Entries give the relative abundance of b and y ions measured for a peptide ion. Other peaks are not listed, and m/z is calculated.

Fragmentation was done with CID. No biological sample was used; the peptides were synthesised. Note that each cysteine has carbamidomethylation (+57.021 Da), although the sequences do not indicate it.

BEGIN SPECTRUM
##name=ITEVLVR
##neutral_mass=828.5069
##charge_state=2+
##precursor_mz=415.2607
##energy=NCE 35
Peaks
[175.119:500] [y1] | [215.139:3601] [b2] | [274.187:1200] [y2] | [344.182:500] [b3] | [358.719:500] [y6²⁺] | [387.271:1800] [y3] | [443.250:700] [b4] | [486.340:2199] [y4]
[556.334:500] [b5] | [615.382:9999] [y5] | [655.403:300] [b6] | [716.430:2099] [y6]
END SPECTRUM

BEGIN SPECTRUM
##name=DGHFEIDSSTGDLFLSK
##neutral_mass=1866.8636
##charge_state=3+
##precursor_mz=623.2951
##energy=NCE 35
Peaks
[234.145:1000] [y2] | [347.229:1999] [y3] | [440.742:1999] [y8²⁺] | [451.188:1000] [b8²⁺] | [484.258:1000] [y9²⁺] | [494.297:5000] [y4] | [527.774:5000] [y10²⁺] | [545.228:1999] [b10²⁺]
[585.288:1000] [y11²⁺] | [607.381:1000] [y5] | [687.794:3000] [b13²⁺] | [722.408:3000] [y6] | [761.328:3000] [b14²⁺] | [779.430:9999] [y7] | [814.337:1000] [b7] | [817.870:6000] [b15²⁺]
[861.386:3000] [b16²⁺] | [880.477:3000] [y8] | [988.401:1000] [b9]
END SPECTRUM

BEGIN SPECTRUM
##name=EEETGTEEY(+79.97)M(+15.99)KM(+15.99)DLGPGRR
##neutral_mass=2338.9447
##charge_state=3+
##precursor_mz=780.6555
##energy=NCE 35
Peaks
[259.092:200] [b2] | [271.662:1500] [y5²⁺] | [328.204:9999] [y6²⁺] | [331.220:200] [y2] | [385.717:700] [y7²⁺] | [388.242:300] [y3] | [459.235:900] [y8²⁺] | [489.183:200] [b4]
[523.282:1500] [y9²⁺] | [542.316:400] [y5] | [546.204:100] [b5] | [596.800:200] [y10²⁺] | [647.252:600] [b6] | [655.400:1300] [y6] | [712.252:500] [b11²⁺] | [718.315:3200] [y11²⁺]
[770.427:300] [y7] | [847.357:1899] [y13²⁺] | [897.881:2800] [y14²⁺] | [926.392:9799] [y15²⁺] | [928.336:800] [b15²⁺] | [976.916:4499] [y16²⁺] | [1005.373:100] [b17²⁺] | [1041.437:3000] [y17²⁺]
[1083.424:400] [b18²⁺] | [1685.559:400] [b13]
END SPECTRUM

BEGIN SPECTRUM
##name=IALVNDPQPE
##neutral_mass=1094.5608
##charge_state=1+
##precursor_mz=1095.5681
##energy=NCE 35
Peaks
[397.281:400] [b4] | [470.225:3200] [y4] | [511.324:200] [b5] | [585.251:600] [y5] | [626.351:2099] [b6] | [699.294:1100] [y6] | [723.404:200] [b7] | [798.363:1200] [y7]
[851.462:9999] [b8] | [911.447:2099] [y8] | [948.515:600] [b9] | [982.484:200] [y9]
END SPECTRUM

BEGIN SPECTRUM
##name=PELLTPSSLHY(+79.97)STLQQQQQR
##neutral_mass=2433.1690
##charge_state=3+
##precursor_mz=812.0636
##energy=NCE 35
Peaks
[303.178:100] [y2] | [340.187:1300] [b3] | [431.236:400] [y3] | [453.271:600] [b4] | [538.293:200] [b10²⁺] | [554.318:800] [b5] | [559.295:800] [y4] | [651.371:100] [b6]
[659.808:200] [b11²⁺] | [680.306:100] [y10²⁺] | [687.353:1200] [y5] | [703.324:200] [b12²⁺] | [738.403:100] [b7] | [748.836:600] [y11²⁺] | [753.847:200] [b13²⁺] | [815.412:200] [y6]
[848.894:400] [y13²⁺] | [874.419:900] [b15²⁺] | [892.410:1000] [y14²⁺] | [928.496:600] [y7] | [938.519:700] [b9] | [940.936:9999] [y15²⁺] | [991.460:6201] [y16²⁺] | [1002.477:600] [b17²⁺]
[1029.544:500] [y8] | [1048.002:3701] [y17²⁺] | [1066.507:600] [b18²⁺] | [1104.544:3401] [y18²⁺] | [1116.576:600] [y9] | [1130.536:600] [b19²⁺] | [1169.065:600] [y19²⁺] | [1359.605:300] [y10]
[1496.664:100] [y11] | [1619.772:100] [b14]
END SPECTRUM

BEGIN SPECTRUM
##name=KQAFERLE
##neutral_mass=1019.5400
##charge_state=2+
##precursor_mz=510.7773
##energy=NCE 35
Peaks
[257.161:600] [b2] | [261.145:200] [y2] | [328.198:300] [b3] | [347.182:400] [y5²⁺] | [380.709:600] [b6²⁺] | [417.246:1300] [y3] | [437.251:4299] [b7²⁺] | [446.730:800] [y7²⁺]
[475.266:600] [b4] | [546.288:1200] [y4] | [604.309:300] [b5] | [693.357:2800] [y5] | [760.410:100] [b6] | [764.394:9999] [y6] | [892.452:8798] [y7]
END SPECTRUM

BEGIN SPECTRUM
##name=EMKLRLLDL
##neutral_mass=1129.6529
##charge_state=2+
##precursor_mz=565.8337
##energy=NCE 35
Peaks
[247.129:769] [y2] | [435.792:2307] [y7²⁺] | [442.773:1538] [b7²⁺] | [500.286:9999] [b8²⁺] | [501.312:6152] [y8²⁺] | [502.269:1538] [b4] | [629.398:1538] [y5] | [742.482:1538] [y6]
[870.577:769] [y7]
END SPECTRUM

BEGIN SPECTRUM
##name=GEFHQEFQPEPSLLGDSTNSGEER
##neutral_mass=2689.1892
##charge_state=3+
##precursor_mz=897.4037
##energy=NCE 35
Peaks
[304.162:200] [y2] | [433.204:300] [y3] | [471.199:300] [b4] | [490.226:500] [y4] | [502.217:400] [b8²⁺] | [526.218:200] [y10²⁺] | [550.743:600] [b9²⁺] | [577.258:1100] [y5]
[582.760:700] [y11²⁺] | [599.257:400] [b5] | [615.265:1100] [b10²⁺] | [639.302:300] [y12²⁺] | [663.791:500] [b11²⁺] | [691.301:1800] [y6] | [707.307:1000] [b12²⁺] | [728.300:400] [b6]
[731.344:7997] [y14²⁺] | [763.849:2900] [b13²⁺] | [792.348:1500] [y7] | [795.866:500] [y15²⁺] | [820.391:9999] [b14²⁺] | [844.392:9799] [y16²⁺] | [848.902:2300] [b15²⁺] | [875.368:2400] [b7]
[879.380:8500] [y8] | [906.415:100] [b16²⁺] | [908.421:100] [y17²⁺] | [949.931:1000] [b17²⁺] | [994.407:1899] [y9] | [1000.455:1500] [b18²⁺] | [1003.427:7699] [b8] | [1051.429:9799] [y10]
[1057.477:700] [b19²⁺] | [1100.993:500] [b20²⁺] | [1110.506:700] [y20²⁺] | [1129.503:200] [b21²⁺] | [1164.513:2600] [y11] | [1194.025:1200] [b22²⁺] | [1229.522:5200] [b10] | [1258.546:500] [b23²⁺]
[1277.597:200] [y12] | [1364.629:300] [y13] | [1413.607:200] [b12] | [1461.682:1999] [y14] | [1526.691:400] [b13]
END SPECTRUM

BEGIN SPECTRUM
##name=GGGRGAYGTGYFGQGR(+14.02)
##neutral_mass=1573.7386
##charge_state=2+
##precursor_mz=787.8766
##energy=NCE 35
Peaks
[246.156:400] [y2] | [328.173:2500] [b4] | [374.215:500] [y3] | [385.194:700] [b5] | [389.186:100] [b9²⁺] | [417.696:200] [b10²⁺] | [431.236:1800] [y4] | [456.231:1300] [b6]
[478.733:300] [y9²⁺] | [499.228:300] [b11²⁺] | [560.265:600] [y10²⁺] | [572.762:400] [b12²⁺] | [578.305:2500] [y5] | [595.783:200] [y11²⁺] | [601.273:3100] [b13²⁺] | [619.295:2800] [b7]
[624.294:500] [y12²⁺] | [665.302:1200] [b14²⁺] | [676.316:1800] [b8] | [693.813:2800] [b15²⁺] | [702.344:1100] [y13²⁺] | [730.855:1400] [y14²⁺] | [741.368:2700] [y6] | [759.366:4299] [y15²⁺]
[777.364:1500] [b9] | [798.389:3601] [y7] | [834.385:1700] [b10] | [899.437:2900] [y8] | [956.458:9999] [y9] | [997.449:5097] [b11] | [1119.522:5698] [y10] | [1144.517:3899] [b12]
[1190.559:2199] [y11] | [1201.538:2199] [b13] | [1247.580:8197] [y12] | [1329.597:2199] [b14] | [1386.619:4299] [b15] | [1403.682:900] [y13]
END SPECTRUM

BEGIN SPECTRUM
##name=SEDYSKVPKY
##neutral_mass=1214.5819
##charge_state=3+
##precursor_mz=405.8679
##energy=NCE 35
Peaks
[182.081:500] [y1] | [217.082:1899] [b2] | [253.652:300] [y4²⁺] | [310.176:200] [y2] | [317.700:100] [y5²⁺] | [332.109:400] [b3] | [355.653:200] [b6²⁺] | [361.216:200] [y6²⁺]
[442.747:1500] [y7²⁺] | [500.261:9999] [y8²⁺] | [506.297:400] [y4] | [517.761:200] [b9²⁺] | [564.782:1300] [y9²⁺] | [582.204:100] [b5] | [710.299:300] [b6] | [721.424:200] [y6]
[809.368:100] [b7]
END SPECTRUM

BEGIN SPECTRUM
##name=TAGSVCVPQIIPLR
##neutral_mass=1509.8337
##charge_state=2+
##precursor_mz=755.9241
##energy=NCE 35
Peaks
[288.203:100] [y2] | [317.146:100] [b4] | [385.256:6000] [y3] | [416.214:600] [b5] | [468.305:100] [y8²⁺] | [498.340:1999] [y4] | [548.321:300] [y9²⁺] | [576.245:300] [b6]
[597.855:100] [y10²⁺] | [611.424:400] [y5] | [641.371:200] [y11²⁺] | [669.882:1000] [y12²⁺] | [675.313:2199] [b7] | [705.400:200] [y13²⁺] | [739.482:600] [y6] | [836.535:9999] [y7]
[900.424:100] [b9] | [935.604:1300] [y8] | [1013.508:1600] [b10] | [1095.634:5000] [y9] | [1126.593:5600] [b11] | [1194.703:500] [y10] | [1336.729:400] [b13] | [1338.756:100] [y12]
END SPECTRUM

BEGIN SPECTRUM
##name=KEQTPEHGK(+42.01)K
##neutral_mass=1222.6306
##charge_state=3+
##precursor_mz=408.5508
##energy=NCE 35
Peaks
[147.113:600] [y1] | [187.624:100] [y3²⁺] | [244.129:200] [b4²⁺] | [256.153:4699] [y4²⁺] | [258.145:800] [b2] | [317.218:600] [y2] | [320.674:700] [y5²⁺] | [357.177:200] [b6²⁺]
[369.201:3200] [y6²⁺] | [374.240:4699] [y3] | [386.203:1100] [b3] | [419.725:900] [y7²⁺] | [425.706:2400] [b7²⁺] | [454.217:300] [b8²⁺] | [483.754:2300] [y8²⁺] | [487.251:1000] [b4]
[511.299:4199] [y4] | [539.270:9999] [b9²⁺] | [548.275:7499] [y9²⁺] | [640.341:600] [y5] | [713.346:1000] [b6] | [737.394:1800] [y6] | [838.442:500] [y7]
END SPECTRUM

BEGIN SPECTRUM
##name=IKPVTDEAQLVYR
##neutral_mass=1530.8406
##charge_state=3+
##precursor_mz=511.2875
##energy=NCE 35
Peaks
[175.119:300] [y1] | [219.129:200] [y3²⁺] | [242.186:1999] [b2] | [275.671:900] [y4²⁺] | [327.695:400] [b6²⁺] | [338.182:4699] [y2] | [339.239:1700] [b3] | [375.219:700] [y6²⁺]
[392.216:600] [b7²⁺] | [427.735:3100] [b8²⁺] | [437.251:9999] [y3] | [438.307:2199] [b4] | [439.740:200] [y7²⁺] | [491.764:5200] [b9²⁺] | [497.254:500] [y8²⁺] | [539.355:1400] [b5]
[548.306:4299] [b10²⁺] | [550.335:8900] [y4] | [597.840:2900] [b11²⁺] | [645.838:7299] [y11²⁺] | [654.382:600] [b6] | [678.393:3401] [y5] | [679.372:1700] [b12²⁺] | [709.886:1500] [y12²⁺]
[749.430:600] [y6] | [783.425:1000] [b7] | [854.462:3501] [b8] | [878.473:100] [y7] | [982.520:1500] [b9] | [1095.604:200] [b10]
END SPECTRUM